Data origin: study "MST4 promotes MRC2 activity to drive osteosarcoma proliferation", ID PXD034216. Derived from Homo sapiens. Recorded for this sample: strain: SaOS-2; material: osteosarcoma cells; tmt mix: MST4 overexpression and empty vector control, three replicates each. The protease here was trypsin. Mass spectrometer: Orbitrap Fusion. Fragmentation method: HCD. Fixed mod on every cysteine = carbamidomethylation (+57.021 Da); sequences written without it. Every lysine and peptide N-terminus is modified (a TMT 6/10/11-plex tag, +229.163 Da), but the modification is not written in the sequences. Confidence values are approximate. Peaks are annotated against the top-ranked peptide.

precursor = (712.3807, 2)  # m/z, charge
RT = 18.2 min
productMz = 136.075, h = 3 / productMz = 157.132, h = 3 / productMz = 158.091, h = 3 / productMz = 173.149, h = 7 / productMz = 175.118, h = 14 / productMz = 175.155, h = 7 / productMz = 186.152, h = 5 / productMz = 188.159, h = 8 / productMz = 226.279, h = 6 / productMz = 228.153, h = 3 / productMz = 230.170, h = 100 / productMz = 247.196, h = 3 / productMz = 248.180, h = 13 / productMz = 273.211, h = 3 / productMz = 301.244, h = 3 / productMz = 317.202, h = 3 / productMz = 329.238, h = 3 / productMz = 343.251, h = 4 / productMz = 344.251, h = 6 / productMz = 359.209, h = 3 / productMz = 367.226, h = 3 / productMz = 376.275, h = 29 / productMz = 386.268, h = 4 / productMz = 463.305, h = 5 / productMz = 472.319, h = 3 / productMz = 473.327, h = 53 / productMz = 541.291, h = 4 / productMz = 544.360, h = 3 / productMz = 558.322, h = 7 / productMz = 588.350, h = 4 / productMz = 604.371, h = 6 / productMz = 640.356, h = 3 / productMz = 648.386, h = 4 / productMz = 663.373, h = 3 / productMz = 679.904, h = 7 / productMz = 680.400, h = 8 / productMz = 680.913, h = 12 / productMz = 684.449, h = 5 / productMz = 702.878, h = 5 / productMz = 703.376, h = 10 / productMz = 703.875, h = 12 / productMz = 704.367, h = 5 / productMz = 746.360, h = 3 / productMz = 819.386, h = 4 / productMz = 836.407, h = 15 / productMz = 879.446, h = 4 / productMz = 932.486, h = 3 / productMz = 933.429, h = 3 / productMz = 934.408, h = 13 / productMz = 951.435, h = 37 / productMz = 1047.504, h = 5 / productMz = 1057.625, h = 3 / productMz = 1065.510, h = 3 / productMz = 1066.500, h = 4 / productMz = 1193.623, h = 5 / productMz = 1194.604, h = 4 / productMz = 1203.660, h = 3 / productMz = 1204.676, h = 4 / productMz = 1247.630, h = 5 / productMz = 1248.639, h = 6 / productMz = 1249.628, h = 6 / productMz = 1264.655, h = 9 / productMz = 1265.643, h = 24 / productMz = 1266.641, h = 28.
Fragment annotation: 376.275 y1 +K, 473.327 y2 +P, 588.350 y3 +D, 703.376 y4 +D, 386.268 b1 +R, 558.322 b3 +GD, 836.407 b5 +YD, 951.435 b6 +D, 541.291 b3-NH3, 704.367 b4-NH3, 819.386 b5-NH3, 933.429 b6-H2O, 934.408 b6-NH3, 703.875 precursor-NH3++, 136.075 imm. Y, 230.170 cleaved tag
Best hit: RGDYDDPK
Conf.: almost certain
Alternative assignments: none found
Molecular formula: C56[13C]8H100N14[15N]2O20
Mass error: -2.8 ppm
Intensity explained: 52%
Backbone bonds with an ion: 6 of 7
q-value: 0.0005
Protein's organism: Homo sapiens
Precursor neutral mass: 1422.747 Da
Residues whose order the peaks leave open: G2-D3